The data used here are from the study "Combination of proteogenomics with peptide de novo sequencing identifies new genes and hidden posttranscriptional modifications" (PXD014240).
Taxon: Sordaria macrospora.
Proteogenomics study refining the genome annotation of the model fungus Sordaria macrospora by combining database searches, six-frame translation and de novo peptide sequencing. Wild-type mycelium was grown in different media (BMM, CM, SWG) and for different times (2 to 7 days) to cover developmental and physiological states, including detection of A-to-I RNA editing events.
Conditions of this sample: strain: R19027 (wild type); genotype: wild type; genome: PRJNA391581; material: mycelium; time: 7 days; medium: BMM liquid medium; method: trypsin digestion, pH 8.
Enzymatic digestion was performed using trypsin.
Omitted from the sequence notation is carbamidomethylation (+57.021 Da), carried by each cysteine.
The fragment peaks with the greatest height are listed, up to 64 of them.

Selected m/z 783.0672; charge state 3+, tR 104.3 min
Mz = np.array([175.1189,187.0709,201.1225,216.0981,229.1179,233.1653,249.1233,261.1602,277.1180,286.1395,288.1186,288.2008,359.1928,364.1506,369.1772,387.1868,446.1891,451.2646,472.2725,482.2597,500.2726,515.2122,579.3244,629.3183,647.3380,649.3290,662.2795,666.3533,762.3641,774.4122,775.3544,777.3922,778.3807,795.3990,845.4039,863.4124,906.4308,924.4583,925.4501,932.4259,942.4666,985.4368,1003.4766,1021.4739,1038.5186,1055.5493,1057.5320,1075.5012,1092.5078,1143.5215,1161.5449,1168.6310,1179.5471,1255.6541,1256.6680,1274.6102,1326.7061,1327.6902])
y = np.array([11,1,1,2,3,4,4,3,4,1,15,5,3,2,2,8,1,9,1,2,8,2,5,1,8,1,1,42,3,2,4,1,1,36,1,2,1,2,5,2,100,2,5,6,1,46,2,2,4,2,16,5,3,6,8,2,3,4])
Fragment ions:
mz,ion
175.12,y(1)+ +R
288.20,y(2)+ +L
451.26,y(3)+ +Y
579.32,y(4)+ +Q
666.35,y(5)+ +S
795.40,y(6)+ +E
942.47,y(7)+ +F
1055.55,y(8)+ +I
1168.63,y(9)+ +L
1255.65,y(10)+ +S
1326.71,y(11)+ +A
924.46,y(16)++
288.12,b(3)+ +TGE
387.19,b(4)+ +V
500.27,b(5)+ +L
647.34,b(6)+ +F
762.36,b(7)+ +D
863.41,b(8)+ +T
1021.47,b(10)+ +SA
1092.51,b(11)+ +A
1179.55,b(12)+ +S
649.33,y(5)-NH3+
778.38,y(6)-NH3+
925.45,y(7)-NH3+
1038.52,y(8)-NH3+
369.18,b(4)-H2O+
482.26,b(5)-H2O+
845.40,b(8)-H2O+
932.43,b(9)-H2O+
1003.48,b(10)-H2O+
1161.54,b(12)-H2O+
1274.61,b(13)-H2O+
359.19,a(4)+
472.27,a(5)+
777.39,precursor-NH3+++
187.07,GE internal
201.12,SL internal
216.10,SQ internal
229.12,EV internal
233.17,LF-CO internal
249.12,FE-CO internal
261.16,LF internal
277.12,FE internal
286.14,GEV internal
364.15,FDT internal
1256.67,y(10)+ isotope
Proposed sequence: TGEVLFDTSAASLIFESQYLR (secure, 99%)
Calculated mass: 2346.1743 Da
Precursor error: +2.3 ppm
Matched intensity: 94%
Bonds covered: 17 of 20
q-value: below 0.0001
Protein: Probable alpha/beta-glucosidase agdC (SMACR_08332, A0A8S8ZNX0)
Species: Sordaria macrospora
Observed mass: 2346.180 Da
Residues whose order the peaks leave open: T1-E3, S9-A10